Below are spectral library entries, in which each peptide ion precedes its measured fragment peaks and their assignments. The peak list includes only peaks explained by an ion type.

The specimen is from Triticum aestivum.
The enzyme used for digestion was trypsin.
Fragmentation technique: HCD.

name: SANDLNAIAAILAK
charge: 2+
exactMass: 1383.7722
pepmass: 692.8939
mz: [129.103, 131.082, 884.565, 331.235, 388.147, 159.077, 147.113, 586.395, 770.518, 201.124, 699.478, 130.087, 218.151, 444.321, 515.351, 256.168, 997.635, 369.250, 343.161, 301.114, 273.121]
int: [100.0, 85.4, 79.7, 70.8, 70.4, 69.2, 68.0, 67.0, 62.7, 53.9, 47.3, 41.0, 39.5, 32.0, 31.8, 27.3, 25.5, 25.2, 25.2, 23.3, 20.1]
label: ["y1-H2O", "a2", "y9", "y3", "b4", "b2", "y1", "y6", "y8", "y2-NH3", "y7", "y1-NH3", "y2", "y4", "y5", "internal AIA", "y10", "internal IAAI", "internal NDL", "internal AND", "b3"]
Conf.: 0.99

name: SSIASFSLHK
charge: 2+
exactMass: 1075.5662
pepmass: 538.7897
mz: [789.427, 129.103, 147.113, 110.072, 718.389, 284.173, 270.146, 130.087, 175.071, 147.077, 120.081, 266.161, 631.363, 288.159, 771.412, 902.518, 484.289, 338.184]
int: [100.0, 89.8, 83.0, 66.4, 63.0, 49.5, 46.8, 45.5, 29.3, 26.8, 24.6, 22.4, 19.5, 17.4, 16.2, 16.1, 14.5, 12.9]
label: ["y7", "y1-H2O", "y1", "Imm-H", "y6", "y2", "b3-H2O", "y1-NH3", "b2", "a2", "Imm-F", "y2-H2O", "y5", "b3", "y7-H2O", "y8", "y4", "internal SLH"]
Conf.: 0.99

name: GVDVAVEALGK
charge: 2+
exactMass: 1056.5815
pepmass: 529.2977
mz: [129.103, 272.126, 157.098, 687.405, 187.109, 147.113, 901.508, 616.365, 388.254, 371.195, 317.221, 204.135, 130.087, 300.157, 286.142, 385.208]
int: [100.0, 33.7, 32.0, 29.6, 24.8, 23.7, 18.0, 15.1, 13.6, 12.6, 11.4, 11.2, 10.2, 9.4, 8.6, 7.7]
label: ["a2", "b3", "b2", "y7", "y2-NH3", "y1", "y9", "y6", "y4", "b4", "y3", "y2", "y1-NH3", "internal AVE", "internal DVA", "internal VDVA"]
Conf.: 0.99

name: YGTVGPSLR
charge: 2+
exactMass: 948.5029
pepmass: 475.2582
mz: [136.076, 529.310, 175.119, 786.451, 472.289, 628.377, 221.093, 173.129, 729.423, 158.093, 304.130, 384.720, 322.141, 201.123, 768.439, 193.097, 512.284, 112.087, 183.114, 159.077, 288.204, 356.213]
int: [100.0, 57.9, 32.9, 24.2, 14.4, 14.4, 13.9, 11.0, 10.5, 9.2, 8.6, 7.2, 7.0, 6.7, 5.8, 5.5, 5.4, 5.1, 4.9, 3.6, 2.9, 2.8]
label: ["Imm-Y", "y5", "y1", "y8", "y4", "y6", "b2", "internal TV-CO", "y7", "y1-NH3", "b3-H2O", "y8-H2O++", "b3", "internal TV", "y8-H2O", "a2", "y5-NH3", "Imm-R-NH3", "internal TV-H2O", "internal GT", "y2", "y7-H2O++"]
Conf.: 0.99

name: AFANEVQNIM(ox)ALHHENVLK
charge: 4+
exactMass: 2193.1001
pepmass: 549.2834
mz: [120.081, 191.118, 147.113, 129.102, 219.113, 110.072, 130.087, 876.472, 186.088, 244.093, 315.132, 604.319, 533.240, 739.416, 260.197, 773.398, 226.083, 200.140, 1060.591, 572.317, 989.547, 717.878, 228.135, 438.741, 685.879, 216.099, 602.351, 290.152, 530.799]
int: [100.0, 58.0, 32.8, 27.6, 24.9, 19.3, 17.0, 14.8, 14.6, 14.5, 13.1, 12.6, 12.4, 11.9, 11.6, 9.9, 8.8, 8.1, 7.4, 7.1, 6.2, 6.1, 5.4, 5.4, 5.3, 5.1, 4.5, 4.5, 4.5]
label: ["Imm-F", "a2", "y1", "y1-H2O", "b2", "Imm-H", "y1-NH3", "y7", "internal AN", "internal NE", "internal ANE", "y10++", "b5", "y6", "y2", "y13-NH3++", "internal NE-H2O", "internal VQ-CO", "y9", "y10-CH4SO++", "y8", "y12++", "internal VQ", "y7++", "y12-CH4SO++", "internal NE-CO", "y5", "b3", "y9++"]
Conf.: 0.99

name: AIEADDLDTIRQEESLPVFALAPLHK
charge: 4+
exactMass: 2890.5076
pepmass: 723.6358
mz: [157.134, 185.129, 896.538, 494.310, 1092.660, 120.081, 169.134, 749.470, 565.348, 197.129, 678.433, 284.172, 110.071, 314.172, 546.832, 344.197, 129.103, 995.605, 147.113, 415.238, 266.162, 201.124, 302.099, 348.205, 476.301, 130.086, 448.771, 219.114, 974.553, 543.254]
int: [100.0, 38.7, 35.5, 35.2, 28.1, 26.4, 23.9, 18.6, 17.7, 17.1, 14.7, 13.8, 11.9, 9.1, 8.5, 7.1, 7.0, 6.6, 6.1, 6.1, 4.9, 4.1, 4.0, 3.9, 3.4, 3.2, 3.0, 3.0, 2.9, 2.8]
label: ["a2", "b2", "y8", "y4", "y10", "Imm-F", "internal PV-CO", "y7", "y5", "internal PV", "y6", "y2", "Imm-H", "b3", "y10++", "internal PVF", "y1-H2O", "y9", "y1", "internal PVFA", "y2-H2O", "internal SL", "internal ADD", "internal PLH", "y4-H2O", "y1-NH3", "y8++", "internal FA", "y17++", "internal RQEE"]
Conf.: 0.99